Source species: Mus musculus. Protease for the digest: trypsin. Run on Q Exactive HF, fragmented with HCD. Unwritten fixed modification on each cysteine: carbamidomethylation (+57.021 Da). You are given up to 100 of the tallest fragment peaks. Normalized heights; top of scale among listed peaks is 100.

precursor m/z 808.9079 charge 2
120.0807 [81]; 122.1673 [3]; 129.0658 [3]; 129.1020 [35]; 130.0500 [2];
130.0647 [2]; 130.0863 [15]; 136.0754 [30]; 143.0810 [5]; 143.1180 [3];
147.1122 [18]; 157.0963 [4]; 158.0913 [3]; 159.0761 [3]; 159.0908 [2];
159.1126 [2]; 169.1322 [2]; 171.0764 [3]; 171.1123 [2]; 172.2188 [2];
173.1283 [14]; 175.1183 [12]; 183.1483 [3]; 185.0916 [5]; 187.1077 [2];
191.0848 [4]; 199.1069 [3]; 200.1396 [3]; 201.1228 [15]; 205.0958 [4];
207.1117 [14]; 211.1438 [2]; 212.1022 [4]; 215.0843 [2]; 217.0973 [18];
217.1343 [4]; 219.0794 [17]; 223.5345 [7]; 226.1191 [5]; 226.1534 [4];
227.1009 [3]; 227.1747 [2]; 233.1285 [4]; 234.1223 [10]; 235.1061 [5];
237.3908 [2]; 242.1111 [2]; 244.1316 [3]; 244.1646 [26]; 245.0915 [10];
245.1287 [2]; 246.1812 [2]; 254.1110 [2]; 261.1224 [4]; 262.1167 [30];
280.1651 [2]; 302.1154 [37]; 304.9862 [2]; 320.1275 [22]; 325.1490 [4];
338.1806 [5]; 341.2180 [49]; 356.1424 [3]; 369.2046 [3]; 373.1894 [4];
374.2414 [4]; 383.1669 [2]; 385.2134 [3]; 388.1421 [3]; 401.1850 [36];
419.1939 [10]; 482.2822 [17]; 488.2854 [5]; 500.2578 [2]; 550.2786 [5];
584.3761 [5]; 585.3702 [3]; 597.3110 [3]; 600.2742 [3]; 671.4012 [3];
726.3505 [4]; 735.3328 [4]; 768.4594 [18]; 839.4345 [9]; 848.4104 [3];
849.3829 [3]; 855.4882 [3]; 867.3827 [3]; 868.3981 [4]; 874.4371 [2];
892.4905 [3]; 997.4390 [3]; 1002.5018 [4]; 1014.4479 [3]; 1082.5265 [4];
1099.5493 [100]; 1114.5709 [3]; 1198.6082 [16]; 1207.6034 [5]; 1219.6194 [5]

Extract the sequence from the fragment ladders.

The precursor at m/z 808.9079 with charge 2+ has a neutral mass of 1615.801 Da.

The y ions, taken from the C-terminus, build up from water plus a proton (19.018):
y1 175.1183: +156.1005 = R
y(n) 482.2822: +307.1639 = a stretch that the mass alone does not identify
y(n) 597.3110: +115.0288 = D
y(n) 726.3505: +129.0395 = E
y(n) 839.4345: +113.0840 = L/I
y(n) 1002.5018: +163.0673 = Y
y(n) 1099.5493: +97.0475 = P
y(n) 1198.6082: +99.0589 = V
What remains between the final y ion and the whole peptide (MH+)? 418.20 = a stretch that the mass alone does not identify

Here is the b series, read from the N-terminus and starting from a proton (1.007):
b2 219.0794: +218.0721 = a gap that may be A + M(+15.99), or M + S (this step gives no order)
b3 320.1275: +101.0481 = T
b4 419.1939: +99.0664 = V

Partial sequence: <218.0721>TVVPYLED<307.1639>R. Read L as L or I.

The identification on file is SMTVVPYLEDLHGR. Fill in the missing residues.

218.0721 Da is SM, whose residues add up to 218.073.
307.1639 Da is LHG, whose residues add up to 307.164.
Peptide mass: 1615.803 Da (calculated).

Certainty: confident
Assigned peaks:
  136.0754 immonium Y
  158.0913 y1-NH3
  175.1183 y1
  191.0848 a2
  219.0794 b2
  302.1154 b3-H2O
  320.1275 b3
  401.1850 b4-H2O
  419.1939 b4
  482.2822 y4
  500.2578 b5-H2O
  550.2786 y9++
  597.3110 y5
  726.3505 y6
  839.4345 y7
  1002.5018 y8
  1082.5265 y9-NH3
  1099.5493 y9
  1198.6082 y10